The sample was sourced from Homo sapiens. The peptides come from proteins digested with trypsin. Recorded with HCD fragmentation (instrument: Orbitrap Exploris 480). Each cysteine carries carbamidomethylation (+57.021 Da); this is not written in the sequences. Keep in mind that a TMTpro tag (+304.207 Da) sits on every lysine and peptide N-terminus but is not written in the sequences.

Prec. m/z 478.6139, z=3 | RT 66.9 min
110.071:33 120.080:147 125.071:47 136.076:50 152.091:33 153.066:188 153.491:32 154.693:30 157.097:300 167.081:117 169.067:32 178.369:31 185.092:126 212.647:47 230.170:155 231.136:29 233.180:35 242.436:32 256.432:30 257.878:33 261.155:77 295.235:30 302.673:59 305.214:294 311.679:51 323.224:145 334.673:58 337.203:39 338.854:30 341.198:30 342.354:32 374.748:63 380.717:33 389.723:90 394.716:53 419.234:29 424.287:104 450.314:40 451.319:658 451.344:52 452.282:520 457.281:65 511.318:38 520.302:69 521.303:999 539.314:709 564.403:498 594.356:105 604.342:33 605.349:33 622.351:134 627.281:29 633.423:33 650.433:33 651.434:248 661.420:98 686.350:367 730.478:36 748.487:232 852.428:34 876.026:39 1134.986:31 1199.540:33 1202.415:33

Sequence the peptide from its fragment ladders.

The precursor ion at m/z 478.6139 carries charge 3+, so its neutral mass is 1432.820 Da.

Beginning at water plus a proton (19.018), read the y ions from the C-terminus:
y1 451.319: +432.301 = K(+304.21)
y2 564.403: +113.084 = L/I
y3 651.434: +87.031 = S
y4 748.487: +97.053 = P
End of the y ladder to MH+: 685.34 = an unassigned stretch

b series read N-terminus first; origin at a proton (1.007):
b1 452.282: +451.275 = F with the terminal +304.21
b2 539.314: +87.032 = S
b3 686.350: +147.036 = M(+15.99)

So the match is FSM[+15.9949]PSLK, and its mass works out to 1432.825 Da. The masses do not tell L from I, so that choice is not read from the ladders.

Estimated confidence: 99%
Peak identities: immonium F (120.080) | internal PS-CO (157.097) | internal PS-H2O (167.081) | internal PS (185.092) | tag ion (305.214) | y4++ (374.748) | a1 (424.287) | y1 (451.319) | b1 (452.282) | precursor-CH4SO+++ (457.281) | a2 (511.318) | b2-H2O (521.303) | b2 (539.314) | y2 (564.403) | b3-CH4SO (622.351) | y3-H2O (633.423) | y3 (651.434) | b3 (686.350) | y4-H2O (730.478) | y4 (748.487) | b5-H2O (852.428)